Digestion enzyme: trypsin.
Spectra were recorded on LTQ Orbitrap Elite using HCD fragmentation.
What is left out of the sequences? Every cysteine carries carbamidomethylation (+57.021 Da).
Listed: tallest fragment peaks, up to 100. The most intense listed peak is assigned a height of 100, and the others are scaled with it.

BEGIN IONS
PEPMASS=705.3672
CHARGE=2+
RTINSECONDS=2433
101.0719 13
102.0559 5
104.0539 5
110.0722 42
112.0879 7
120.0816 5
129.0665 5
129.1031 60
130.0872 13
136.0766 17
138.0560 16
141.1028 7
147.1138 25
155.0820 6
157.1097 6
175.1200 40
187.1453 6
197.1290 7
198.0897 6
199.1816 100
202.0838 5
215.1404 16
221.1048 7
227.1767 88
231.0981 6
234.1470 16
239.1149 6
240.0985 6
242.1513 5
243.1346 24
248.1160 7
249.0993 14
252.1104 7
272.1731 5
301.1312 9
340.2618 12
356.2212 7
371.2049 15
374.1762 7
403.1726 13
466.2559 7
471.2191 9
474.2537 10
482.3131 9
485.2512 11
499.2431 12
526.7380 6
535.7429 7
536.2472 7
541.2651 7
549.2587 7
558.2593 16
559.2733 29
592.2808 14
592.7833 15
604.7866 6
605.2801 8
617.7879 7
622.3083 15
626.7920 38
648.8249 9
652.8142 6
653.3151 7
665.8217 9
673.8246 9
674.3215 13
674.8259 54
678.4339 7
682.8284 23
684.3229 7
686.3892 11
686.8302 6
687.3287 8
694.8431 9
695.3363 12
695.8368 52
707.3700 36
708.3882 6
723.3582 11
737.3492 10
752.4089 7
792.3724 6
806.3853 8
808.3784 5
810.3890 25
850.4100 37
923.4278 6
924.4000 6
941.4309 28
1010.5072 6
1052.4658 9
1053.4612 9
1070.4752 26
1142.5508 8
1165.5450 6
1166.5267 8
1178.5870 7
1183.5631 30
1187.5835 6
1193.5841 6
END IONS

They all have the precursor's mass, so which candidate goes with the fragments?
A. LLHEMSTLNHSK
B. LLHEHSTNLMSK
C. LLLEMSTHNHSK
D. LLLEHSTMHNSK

It's C: LLLEMSTHNHSK.

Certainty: 0.99
Identified fragments: 102.0559 is immonium E, 104.0539 is immonium M, 110.0722 is immonium H, 129.1031 is y1-H2O, 130.0872 is y1-NH3, 147.1138 is y1, 199.1816 is a2, 227.1767 is b2, 234.1470 is y2, 340.2618 is b3, 356.2212 is internal-LLE, 371.2049 is y3, 374.1762 is internal-LEM, 471.2191 is y8^2, 485.2512 is y4, 526.7380 is y9-H2O^2, 535.7429 is y9^2, 536.2472 is y9^2 M+1, 592.2808 is y10^2, 592.7833 is y10^2 M+1, 605.2801 is y5-NH3, 622.3083 is y5, 648.8249 is y11^2, 723.3582 is y6, 792.3724 is y7-H2O, 810.3890 is y7, 923.4278 is y8-H2O, 924.4000 is y8-NH3, 941.4309 is y8, 1052.4658 is y9-H2O, 1053.4612 is y9-H2O M+1, 1070.4752 is y9, 1165.5450 is y10-H2O, 1166.5267 is y10-NH3, 1183.5631 is y10